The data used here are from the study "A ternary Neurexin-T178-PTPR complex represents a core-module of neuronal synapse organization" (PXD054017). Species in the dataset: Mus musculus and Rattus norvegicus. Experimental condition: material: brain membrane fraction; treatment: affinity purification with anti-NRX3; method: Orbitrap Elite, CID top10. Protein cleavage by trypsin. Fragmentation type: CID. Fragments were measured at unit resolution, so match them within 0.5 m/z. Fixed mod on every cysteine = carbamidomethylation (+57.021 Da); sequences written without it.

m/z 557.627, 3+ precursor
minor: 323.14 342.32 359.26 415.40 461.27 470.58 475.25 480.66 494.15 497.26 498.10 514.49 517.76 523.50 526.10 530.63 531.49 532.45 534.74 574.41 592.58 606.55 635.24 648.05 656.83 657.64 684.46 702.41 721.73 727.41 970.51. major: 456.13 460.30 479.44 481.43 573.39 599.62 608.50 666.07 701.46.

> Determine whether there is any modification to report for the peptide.
Affirmative: cyclisation to pyroglutamate on the N-terminus.

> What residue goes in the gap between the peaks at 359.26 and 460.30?
A difference of 101.04 is observed; it matches threonine (T), residue mass 101.05.

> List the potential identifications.
[Gln->pyro-Glu]-QTQDEEKKQLTALR (prob. 99%)

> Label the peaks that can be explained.
460.30 -> y4, 666.07 -> y11^2+, 573.39 -> y5, 479.44 -> y8^2+, 701.46 -> y6, 608.50 -> y10^2+, 456.13 -> b4, 574.41 -> y5 iso1, 323.14 -> b3-18, 415.40 -> y7^2+, 359.26 -> y3, 702.41 -> y6 iso1, 684.46 -> y6-17, 970.51 -> b8, 656.83 -> b11^2+, 648.05 -> b11-18^2+, 461.27 -> y4 iso1, 606.55 -> b10^2+

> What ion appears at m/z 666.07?
m/z: 666.07 | Ion: y11^2+ | Description: the last 11 residues (DEEKKQLTALR), charge 2+

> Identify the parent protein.
Arf-GAP with SH3 domain, ANK repeat and PH domain-containing protein 1 (Asap1, Q9QWY8, Mus musculus), residues 277 to 290 (other genes whose proteins hold it: 1).